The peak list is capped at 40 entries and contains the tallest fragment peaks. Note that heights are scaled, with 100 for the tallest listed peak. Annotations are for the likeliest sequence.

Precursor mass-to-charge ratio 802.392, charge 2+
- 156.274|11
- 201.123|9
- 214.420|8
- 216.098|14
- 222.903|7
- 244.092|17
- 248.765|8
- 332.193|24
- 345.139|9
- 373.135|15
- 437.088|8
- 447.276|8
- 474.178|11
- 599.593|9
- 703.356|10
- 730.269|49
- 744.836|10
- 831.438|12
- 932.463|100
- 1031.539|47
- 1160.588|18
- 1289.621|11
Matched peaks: 201.123: b2 | 216.098: int. TN | 244.092: int. NE | 332.193: y4 | 345.139: int. TNE | 373.135: int. NEE | 703.356: y7 | 932.463: y9 | 1031.539: y10 | 1160.588: y11 | 1289.621: y12
Best candidate: VTNEEVTQEELGGAK
How sure: 0.99
Modifications: none; Calculated monoisotopic mass: 1602.7737 Da; Matched intensity: 66%; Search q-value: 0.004; From protein: Propionyl-CoA carboxylase beta chain, mitochondrial (pccb-1, Q20676); Taxon: Caenorhabditis elegans; Residues whose order the peaks leave open: V1-T2, T7-Q8, E9-L11, G12-K15

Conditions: The sample was obtained from Caenorhabditis elegans. The sample: material: whole worm lysate, RNA bait pulldown; time: gravid adult; medium: NGM plates with E. coli HB101. Digest: trypsin. The instrument in this experiment was Q Exactive. The software merged each recognised isotope cluster into one peak at charge 1.